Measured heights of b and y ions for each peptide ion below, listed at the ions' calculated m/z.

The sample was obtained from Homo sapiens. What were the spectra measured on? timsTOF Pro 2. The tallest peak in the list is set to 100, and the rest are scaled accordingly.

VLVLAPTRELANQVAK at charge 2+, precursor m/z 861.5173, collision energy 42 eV
[
312.228 / 57 = b3
496.349 / 100 = b5
593.402 / 22 = b6
630.357 / 72 = y6
850.551 / 65 = b8
979.594 / 27 = b9
1092.678 / 76 = b10
1163.715 / 59 = b11
1226.685 / 72 = y11
1277.758 / 55 = b12
1297.722 / 81 = y12
1405.816 / 11 = b13
1410.806 / 54 = y13
1504.885 / 89 = b14
1575.922 / 27 = b15
]

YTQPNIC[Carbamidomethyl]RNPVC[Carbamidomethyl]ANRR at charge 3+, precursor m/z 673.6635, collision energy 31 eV
[
490.230 / 66 = b4
676.331 / 55 = y5
717.357 / 69 = b6
752.345 / 72 = b12++
813.907 / 83 = y13++
877.936 / 100 = y14++
986.495 / 44 = y8
]

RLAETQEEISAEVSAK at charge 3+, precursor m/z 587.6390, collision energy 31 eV
[
305.182 / 25 = y3
404.250 / 23 = y4
414.714 / 22 = b7++
467.248 / 18 = y9++
470.272 / 48 = b4
479.235 / 29 = b8++
533.293 / 20 = y5
535.777 / 27 = b9++
571.320 / 20 = b5
579.293 / 2 = b10++
604.330 / 63 = y6
691.362 / 100 = y7
699.378 / 16 = b6
728.868 / 10 = b13++
746.362 / 23 = y14++
772.384 / 24 = b14++
804.446 / 29 = y8
828.421 / 21 = b7
933.489 / 12 = y9
957.464 / 32 = b8
1062.531 / 16 = y10
1228.617 / 21 = b11
]

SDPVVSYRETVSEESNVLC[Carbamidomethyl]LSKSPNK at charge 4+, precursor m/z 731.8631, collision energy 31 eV
[
203.066 / 58 = b2
300.119 / 52 = b3
358.208 / 66 = y3
387.229 / 98 = y7++
399.187 / 39 = b4
445.241 / 62 = y4
452.730 / 48 = b8++
467.245 / 74 = y8++
498.256 / 61 = b5
517.251 / 57 = b9++
523.787 / 69 = y9++
573.321 / 39 = y10++
573.336 / 46 = y5
585.288 / 45 = b6
617.309 / 65 = b11++
630.342 / 62 = y11++
660.367 / 76 = y6
673.858 / 71 = y12++
738.380 / 56 = y13++
773.452 / 45 = y7
802.901 / 59 = y14++
846.417 / 52 = y15++
890.405 / 6 = b16++
895.951 / 62 = y16++
933.482 / 6 = y8
946.475 / 100 = y17++
1033.495 / 58 = b9
1046.566 / 54 = y9
1134.543 / 42 = b10
1145.635 / 25 = y10
1259.678 / 29 = y11
1284.118 / 68 = b23++
1320.643 / 69 = b12
]

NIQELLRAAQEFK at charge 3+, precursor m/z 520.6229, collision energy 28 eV
[
228.134 / 22 = b2
294.181 / 18 = y2
356.193 / 23 = b3
423.224 / 24 = y3
425.233 / 12 = y7++
485.235 / 21 = b4
538.317 / 26 = y9++
602.838 / 23 = y10++
622.320 / 7 = y5
666.867 / 100 = y11++
693.357 / 14 = y6
711.404 / 17 = b6
723.409 / 25 = y12++
849.458 / 14 = y7
962.542 / 11 = y8
1204.668 / 17 = y10
]

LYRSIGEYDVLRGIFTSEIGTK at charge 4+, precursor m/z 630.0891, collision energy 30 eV
[
248.160 / 28 = y2
305.182 / 35 = y3
418.266 / 40 = y4
441.732 / 33 = y8++
520.288 / 38 = b4
547.309 / 55 = y5
549.267 / 28 = b9++
604.835 / 49 = y11++
633.372 / 37 = b5
634.341 / 25 = y6
661.377 / 82 = y12++
690.393 / 48 = b6
710.912 / 55 = y13++
733.394 / 7 = b12++
735.388 / 24 = y7
761.904 / 8 = b13++
768.425 / 100 = y14++
818.446 / 37 = b14++
819.436 / 63 = b7
849.957 / 23 = y15++
882.457 / 30 = y8
891.981 / 24 = b15++
914.478 / 38 = y16++
942.989 / 11 = y17++
982.499 / 12 = b8
986.020 / 38 = b17++
1050.542 / 21 = b18++
1052.562 / 12 = y10
1202.629 / 4 = y21++
]

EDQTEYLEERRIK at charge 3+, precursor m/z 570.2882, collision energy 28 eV
[
351.224 / 17 = y5++
373.135 / 23 = b3
415.746 / 48 = y6++
472.288 / 26 = y7++
553.819 / 100 = y8++
572.399 / 23 = y4
618.341 / 51 = y9++
668.865 / 72 = y10++
732.894 / 31 = y11++
781.876 / 38 = b12++
790.407 / 29 = y12++
]

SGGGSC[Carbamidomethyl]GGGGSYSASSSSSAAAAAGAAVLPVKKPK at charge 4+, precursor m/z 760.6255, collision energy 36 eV
[
244.166 / 51 = y2
346.136 / 16 = b5
500.355 / 30 = y4
554.366 / 62 = y11++
589.885 / 62 = y12++
625.403 / 63 = y13++
660.922 / 69 = y14++
696.440 / 53 = y15++
696.477 / 62 = y6
731.959 / 33 = y16++
734.252 / 43 = b10
775.475 / 45 = y17++
809.561 / 25 = y7
818.991 / 45 = y18++
821.284 / 50 = b11
862.507 / 40 = y19++
906.023 / 70 = y20++
908.629 / 34 = y8
949.539 / 100 = y21++
979.666 / 15 = y9
984.348 / 30 = b12
985.057 / 36 = y22++
1028.573 / 49 = y23++
1071.380 / 33 = b13
1107.725 / 16 = y11
1142.417 / 39 = b14
1178.762 / 29 = y12
1229.449 / 19 = b15
1267.664 / 38 = y29++
1316.481 / 23 = b16
]

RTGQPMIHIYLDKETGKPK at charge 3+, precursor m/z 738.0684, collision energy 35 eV
[
244.166 / 73 = y2
336.168 / 95 = b6++
372.261 / 61 = y3
429.282 / 67 = y4
461.240 / 67 = b8++
517.782 / 100 = b9++
530.330 / 38 = y5
540.289 / 27 = b5
599.313 / 80 = b10++
646.366 / 74 = y11++
655.856 / 49 = b11++
659.372 / 12 = y6
671.329 / 80 = b6
713.369 / 48 = b12++
714.896 / 60 = y12++
777.417 / 52 = b13++
784.413 / 42 = b7
787.467 / 50 = y7
841.938 / 56 = b14++
892.462 / 73 = b15++
902.494 / 38 = y8
920.972 / 6 = b16++
921.472 / 98 = b8
985.020 / 44 = b17++
1015.578 / 43 = y9
1033.546 / 53 = b18++
1034.556 / 39 = b9
1178.642 / 38 = y10
]

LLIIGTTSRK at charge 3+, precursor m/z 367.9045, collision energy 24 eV
[
390.246 / 85 = y3
491.294 / 55 = y4
592.341 / 84 = y5
649.363 / 100 = y6
762.447 / 63 = y7
]

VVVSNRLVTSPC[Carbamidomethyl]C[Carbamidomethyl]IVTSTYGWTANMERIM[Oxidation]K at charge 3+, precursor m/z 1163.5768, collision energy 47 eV
[
563.333 / 50 = y4
676.826 / 79 = y11++
692.376 / 46 = y5
852.398 / 100 = y14++
867.541 / 30 = b8
937.459 / 40 = y7
952.456 / 78 = y16++
1261.071 / 7 = y21++
]

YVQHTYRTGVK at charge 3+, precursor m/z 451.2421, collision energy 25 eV
[
263.139 / 20 = b2
280.679 / 16 = y5++
303.203 / 10 = y3
362.211 / 14 = y6++
391.198 / 10 = b3
404.250 / 6 = y4
412.735 / 43 = y7++
474.738 / 20 = b7++
481.264 / 62 = y8++
525.262 / 9 = b8++
528.257 / 6 = b4
545.294 / 100 = y9++
553.773 / 20 = b9++
560.352 / 13 = y5
594.828 / 75 = y10++
603.307 / 31 = b10++
629.304 / 10 = b5
723.415 / 32 = y6
824.462 / 35 = y7
961.521 / 28 = y8
1106.538 / 4 = b9
]